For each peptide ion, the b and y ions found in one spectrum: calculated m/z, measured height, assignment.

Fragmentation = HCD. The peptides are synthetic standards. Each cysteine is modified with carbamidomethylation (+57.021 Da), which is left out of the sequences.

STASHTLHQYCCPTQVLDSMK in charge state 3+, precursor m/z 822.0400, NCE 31
BEGIN PEAKS
147.113 -> 24.0 <y_1+>
189.087 -> 17.1 <b_2+>
278.153 -> 6.0 <y_2+>
365.185 -> 28.4 <y_3+>
418.206 -> 5.2 <b_8++>
480.212 -> 22.8 <y_4+>
482.236 -> 69.9 <b_9++>
484.215 -> 8.4 <b_5+>
509.766 -> 9.8 <y_9++>
563.767 -> 34.5 <b_10++>
585.263 -> 6.6 <b_6+>
589.781 -> 16.7 <y_10++>
593.296 -> 34.4 <y_5+>
643.783 -> 33.1 <b_11++>
692.365 -> 27.4 <y_6+>
698.347 -> 16.8 <b_7+>
723.798 -> 31.7 <b_12++>
820.423 -> 8.3 <y_7+>
835.406 -> 34.4 <b_8+>
883.887 -> 9.6 <y_14++>
886.878 -> 17.3 <b_15++>
921.471 -> 16.0 <y_8+>
936.412 -> 7.6 <b_16++>
940.429 -> 7.2 <y_15++>
963.464 -> 22.0 <b_9+>
990.952 -> 6.9 <y_16++>
1018.524 -> 100.0 <y_9+>
1059.482 -> 8.2 <y_17++>
1102.998 -> 5.9 <y_18++>
1138.516 -> 9.3 <y_19++>
1178.554 -> 24.5 <y_10+>
1286.558 -> 7.5 <b_11+>
1338.585 -> 10.0 <y_11+>
1501.648 -> 8.9 <y_12+>
END PEAKS

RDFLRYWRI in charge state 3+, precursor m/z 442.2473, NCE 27
BEGIN PEAKS
132.102 -> 83.9 <y_1+>
272.135 -> 87.5 <b_2+>
344.698 -> 100.0 <b_5++>
419.204 -> 99.2 <b_3+>
474.282 -> 64.6 <y_3+>
527.303 -> 62.8 <y_7++>
584.817 -> 56.1 <y_8++>
637.346 -> 59.8 <y_4+>
END PEAKS

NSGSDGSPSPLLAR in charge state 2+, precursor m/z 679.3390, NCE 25
BEGIN PEAKS
175.119 -> 3.9 <y_1+>
202.082 -> 20.6 <b_2+>
246.156 -> 9.6 <y_2+>
259.104 -> 5.7 <b_3+>
346.136 -> 9.0 <b_4+>
359.240 -> 4.8 <y_3+>
377.235 -> 2.5 <y_7++>
420.751 -> 0.5 <y_8++>
461.163 -> 9.4 <b_5+>
472.324 -> 0.8 <y_4+>
506.775 -> 0.4 <y_10++>
518.184 -> 2.9 <b_6+>
550.291 -> 1.1 <y_11++>
569.377 -> 11.3 <y_5+>
578.801 -> 5.5 <y_12++>
605.216 -> 13.4 <b_7+>
622.318 -> 6.8 <y_13++>
656.409 -> 3.8 <y_6+>
702.269 -> 0.6 <b_8+>
753.462 -> 100.0 <y_7+>
789.301 -> 1.9 <b_9+>
840.494 -> 11.8 <y_8+>
897.515 -> 22.2 <y_9+>
999.438 -> 1.2 <b_11+>
1012.542 -> 15.2 <y_10+>
1099.574 -> 9.0 <y_11+>
1112.522 -> 1.8 <b_12+>
1156.596 -> 13.6 <y_12+>
1183.559 -> 0.5 <b_13+>
1243.628 -> 0.3 <y_13+>
END PEAKS

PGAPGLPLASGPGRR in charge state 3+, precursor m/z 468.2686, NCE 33
BEGIN PEAKS
155.081 -> 41.7 <b_2+>
175.119 -> 5.6 <y_1+>
226.119 -> 21.5 <b_3+>
243.151 -> 0.3 <y_4++>
271.662 -> 0.4 <y_5++>
315.178 -> 0.8 <y_6++>
323.171 -> 0.9 <b_4+>
350.696 -> 1.0 <y_7++>
380.193 -> 0.9 <b_5+>
407.238 -> 0.8 <y_8++>
455.764 -> 30.8 <y_9++>
485.294 -> 1.2 <y_4+>
493.277 -> 3.6 <b_6+>
512.307 -> 4.4 <y_10++>
540.817 -> 15.9 <y_11++>
542.316 -> 1.5 <y_5+>
589.344 -> 100.0 <y_12++>
624.862 -> 14.8 <y_13++>
629.348 -> 2.5 <y_6+>
653.373 -> 53.8 <y_14++>
700.385 -> 2.0 <y_7+>
703.414 -> 0.4 <b_8+>
813.469 -> 0.7 <y_8+>
910.522 -> 5.6 <y_9+>
1023.606 -> 0.2 <y_10+>
1080.627 -> 0.3 <y_11+>
1177.680 -> 0.2 <y_12+>
END PEAKS

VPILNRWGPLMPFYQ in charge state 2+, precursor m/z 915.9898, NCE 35
BEGIN PEAKS
147.076 -> 70.4 <y_1+>
197.128 -> 39.6 <b_2+>
310.140 -> 100.0 <y_2+>
310.213 -> 16.1 <b_3+>
423.297 -> 6.1 <b_4+>
457.208 -> 9.3 <y_3+>
468.774 -> 5.5 <b_8++>
517.301 -> 7.6 <b_9++>
554.261 -> 38.4 <y_4+>
573.843 -> 12.0 <b_10++>
639.363 -> 5.8 <b_11++>
685.301 -> 7.6 <y_5+>
693.441 -> 21.9 <b_6+>
879.520 -> 6.2 <b_7+>
936.541 -> 22.1 <b_8+>
1146.678 -> 34.3 <b_10+>
1277.719 -> 58.9 <b_11+>
1408.683 -> 7.3 <y_11+>
END PEAKS

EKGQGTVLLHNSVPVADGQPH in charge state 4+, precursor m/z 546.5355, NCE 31
BEGIN PEAKS
156.077 -> 30.1 <y_1+>
253.130 -> 100.0 <y_2+>
258.145 -> 2.7 <b_2+>
277.122 -> 2.1 <y_5++>
301.151 -> 1.6 <b_6++>
312.640 -> 4.4 <y_6++>
315.166 -> 1.1 <b_3+>
381.188 -> 1.2 <y_3+>
407.227 -> 2.5 <b_8++>
410.701 -> 42.4 <y_8++>
422.226 -> 4.5 <b_12+++>
438.210 -> 26.8 <y_4+>
443.225 -> 3.2 <b_4+>
487.600 -> 1.0 <b_14+++>
500.246 -> 0.8 <b_5+>
532.298 -> 6.1 <b_10++>
553.237 -> 39.5 <y_5+>
589.320 -> 15.3 <b_11++>
624.274 -> 71.4 <y_6+>
629.302 -> 1.9 <y_12++>
632.836 -> 70.8 <b_12++>
682.370 -> 78.0 <b_13++>
685.844 -> 1.3 <y_13++>
700.362 -> 4.2 <b_7+>
723.342 -> 13.2 <y_7+>
730.896 -> 4.1 <b_14++>
742.386 -> 2.2 <y_14++>
780.431 -> 7.9 <b_15++>
813.446 -> 1.8 <b_8+>
820.395 -> 15.3 <y_8+>
926.531 -> 2.6 <b_9+>
1063.589 -> 1.7 <b_10+>
END PEAKS

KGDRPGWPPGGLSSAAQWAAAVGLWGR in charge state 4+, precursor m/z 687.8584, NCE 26
BEGIN PEAKS
175.119 -> 5.2 <y_1+>
232.140 -> 10.0 <y_2+>
344.200 -> 4.9 <y_6++>
399.206 -> 3.9 <b_7++>
418.220 -> 16.3 <y_3+>
435.895 -> 1.3 <b_13+++>
447.733 -> 1.8 <b_8++>
488.585 -> 1.6 <b_15+++>
496.259 -> 2.5 <b_9++>
512.264 -> 9.4 <b_16+++>
524.770 -> 1.6 <b_10++>
531.304 -> 13.1 <y_4+>
543.796 -> 3.2 <y_10++>
553.281 -> 2.6 <b_11++>
554.950 -> 4.8 <b_17+++>
588.325 -> 83.5 <y_5+>
609.823 -> 4.3 <b_12++>
616.976 -> 25.6 <b_18+++>
640.655 -> 31.2 <b_19+++>
653.339 -> 4.4 <b_13++>
664.334 -> 20.4 <b_20+++>
687.394 -> 80.4 <y_6+>
696.855 -> 4.6 <b_14++>
732.373 -> 19.8 <b_15++>
758.431 -> 30.9 <y_7+>
767.892 -> 20.3 <b_16++>
797.405 -> 5.2 <b_7+>
829.468 -> 44.3 <y_8+>
831.921 -> 100.0 <b_17++>
879.458 -> 3.2 <y_18++>
900.505 -> 18.7 <y_9+>
924.961 -> 17.4 <b_18++>
960.479 -> 9.9 <b_19++>
995.998 -> 8.8 <b_20++>
1031.516 -> 18.3 <b_21++>
1086.584 -> 8.2 <y_10+>
1109.561 -> 3.5 <b_23++>
END PEAKS

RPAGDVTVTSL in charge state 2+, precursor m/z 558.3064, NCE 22
BEGIN PEAKS
132.102 -> 9.9 <y_1+>
219.134 -> 65.2 <y_2+>
320.182 -> 49.7 <y_3+>
349.185 -> 3.7 <b_7++>
398.719 -> 16.2 <b_8++>
419.250 -> 4.4 <y_4+>
449.243 -> 46.0 <b_9++>
492.759 -> 12.1 <b_10++>
497.247 -> 1.5 <b_5+>
520.298 -> 2.8 <y_5+>
596.315 -> 7.9 <b_6+>
697.363 -> 21.2 <b_7+>
796.431 -> 100.0 <b_8+>
897.479 -> 76.9 <b_9+>
984.511 -> 13.3 <b_10+>
END PEAKS

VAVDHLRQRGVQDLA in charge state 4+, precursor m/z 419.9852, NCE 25
BEGIN PEAKS
171.113 -> 13.6 <b_2+>
203.139 -> 1.4 <y_2+>
270.181 -> 0.7 <b_3+>
385.208 -> 0.8 <b_4+>
396.230 -> 0.3 <b_7++>
411.239 -> 1.0 <b_11+++>
453.925 -> 7.4 <b_12+++>
460.259 -> 0.5 <b_8++>
492.267 -> 100.0 <b_13+++>
502.943 -> 0.3 <y_13+++>
522.267 -> 0.3 <b_5+>
526.622 -> 1.2 <y_14+++>
529.962 -> 1.0 <b_14+++>
566.820 -> 0.3 <b_10++>
616.355 -> 0.8 <b_11++>
646.863 -> 0.3 <y_11++>
704.376 -> 0.8 <y_12++>
737.897 -> 50.5 <b_13++>
END PEAKS

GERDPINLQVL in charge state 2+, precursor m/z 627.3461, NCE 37
BEGIN PEAKS
132.102 -> 11.2 <y_1+>
187.071 -> 1.4 <b_2+>
231.170 -> 18.6 <y_2+>
278.130 -> 2.9 <b_5++>
334.672 -> 2.8 <b_6++>
343.172 -> 5.1 <b_3+>
359.229 -> 1.1 <y_3+>
391.693 -> 14.2 <b_7++>
448.235 -> 16.6 <b_8++>
458.199 -> 24.9 <b_4+>
512.265 -> 2.2 <b_9++>
555.252 -> 7.2 <b_5+>
561.799 -> 1.7 <b_10++>
668.336 -> 38.4 <b_6+>
782.379 -> 100.0 <b_7+>
895.463 -> 34.5 <b_8+>
1023.522 -> 48.3 <b_9+>
1122.590 -> 1.5 <b_10+>
END PEAKS

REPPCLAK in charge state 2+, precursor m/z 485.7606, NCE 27
BEGIN PEAKS
147.113 -> 63.6 <y_1+>
218.150 -> 53.7 <y_2+>
240.632 -> 2.1 <b_4++>
286.151 -> 28.0 <b_2+>
320.647 -> 28.9 <b_5++>
331.234 -> 12.5 <y_3+>
377.189 -> 20.4 <b_6++>
383.204 -> 7.4 <b_3+>
412.708 -> 9.7 <b_7++>
491.265 -> 3.0 <y_4+>
588.317 -> 5.2 <y_5+>
640.287 -> 71.7 <b_5+>
685.370 -> 35.6 <y_6+>
753.371 -> 78.8 <b_6+>
814.413 -> 5.1 <y_7+>
824.408 -> 100.0 <b_7+>
END PEAKS